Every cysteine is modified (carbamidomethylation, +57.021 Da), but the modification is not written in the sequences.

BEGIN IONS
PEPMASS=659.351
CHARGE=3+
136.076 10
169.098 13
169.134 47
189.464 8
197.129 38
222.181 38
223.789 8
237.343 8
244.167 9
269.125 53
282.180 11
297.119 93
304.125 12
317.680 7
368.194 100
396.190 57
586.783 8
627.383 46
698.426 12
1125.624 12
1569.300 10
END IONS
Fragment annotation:
y6+	627.38
y7+	698.43
y12+	1125.62
b4+	297.12
b5+	396.19
a4+	269.13
a5+	368.19
int. API	282.18
Interpretation: (pyro)-QGGAVAPVSTPSATAAPIAAQK, 60%; or anything else, 40%

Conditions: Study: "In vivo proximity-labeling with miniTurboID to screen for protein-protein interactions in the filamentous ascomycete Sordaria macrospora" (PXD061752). Sample: Sordaria macrospora. Conditions of this sample: material: mycelium, biotin affinity-enriched proteins; medium: Biomalt maize medium. Protein digestion was performed with trypsin. Recorded on Q Exactive HF. Note that fragments of known charge are reported as if singly charged.